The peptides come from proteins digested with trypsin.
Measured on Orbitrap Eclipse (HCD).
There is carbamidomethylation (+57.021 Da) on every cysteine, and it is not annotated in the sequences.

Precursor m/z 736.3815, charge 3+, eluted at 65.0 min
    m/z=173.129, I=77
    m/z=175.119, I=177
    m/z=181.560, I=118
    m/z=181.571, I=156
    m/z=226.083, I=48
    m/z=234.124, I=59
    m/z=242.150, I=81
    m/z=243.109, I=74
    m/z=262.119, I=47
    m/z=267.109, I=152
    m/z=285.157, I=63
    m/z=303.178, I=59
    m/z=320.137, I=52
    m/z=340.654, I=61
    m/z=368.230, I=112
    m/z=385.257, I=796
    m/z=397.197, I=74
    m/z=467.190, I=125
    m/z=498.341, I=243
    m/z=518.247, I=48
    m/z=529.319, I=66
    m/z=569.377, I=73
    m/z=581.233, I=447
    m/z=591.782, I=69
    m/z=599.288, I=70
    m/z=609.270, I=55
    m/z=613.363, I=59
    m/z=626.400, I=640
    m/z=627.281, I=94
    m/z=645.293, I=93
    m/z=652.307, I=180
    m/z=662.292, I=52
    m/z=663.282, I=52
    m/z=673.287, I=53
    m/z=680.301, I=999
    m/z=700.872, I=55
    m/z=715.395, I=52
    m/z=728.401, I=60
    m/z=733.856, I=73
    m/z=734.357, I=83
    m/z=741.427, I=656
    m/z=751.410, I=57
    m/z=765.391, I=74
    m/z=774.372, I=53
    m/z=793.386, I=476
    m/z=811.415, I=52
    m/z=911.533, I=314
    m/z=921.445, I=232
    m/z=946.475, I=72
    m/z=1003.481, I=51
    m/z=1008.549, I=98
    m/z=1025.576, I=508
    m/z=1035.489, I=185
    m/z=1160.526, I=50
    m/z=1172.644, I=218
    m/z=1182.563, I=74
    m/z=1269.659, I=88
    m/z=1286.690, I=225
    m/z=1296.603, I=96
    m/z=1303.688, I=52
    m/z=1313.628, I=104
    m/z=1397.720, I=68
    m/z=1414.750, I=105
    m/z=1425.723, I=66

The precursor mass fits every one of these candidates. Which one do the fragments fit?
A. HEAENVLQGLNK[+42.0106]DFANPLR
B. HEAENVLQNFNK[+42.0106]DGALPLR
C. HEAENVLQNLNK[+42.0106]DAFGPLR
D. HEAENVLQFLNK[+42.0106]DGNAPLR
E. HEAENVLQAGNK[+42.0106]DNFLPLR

The answer is B, HEAENVLQNFNK[+42.0106]DGALPLR. Number of matched b and y ions: 12 for A, 25 for B, 16 for C, 12 for D and 13 for E.

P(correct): 99%
Fragment annotation: y1 175.12, internal NF-CO 234.12, internal LQ 242.15, internal QN 243.11, internal NF 262.12, b2 267.11, internal NK[+42.0106] 285.16, b3-H2O 320.14, b6(2+) 340.65, y3-NH3 368.23, y3 385.26, b7(2+) 397.20, b4 467.19, y4 498.34, b9(2+) 518.25, y5 569.38, b5 581.23, b10(2+) 591.78, y6 626.40, a6 652.31, b6-H2O 662.29, b6 680.30, b12(2+) 733.86, b12(2+) iso1 734.36, y7 741.43, a7 765.39, b7 793.39, y8 911.53, b8 921.45, y9-NH3 1008.55, y9 1025.58, b9 1035.49, y10 1172.64, b10 1182.56, y11-NH3 1269.66, y11 1286.69, b11 1296.60, y12-NH3 1397.72, y12 1414.75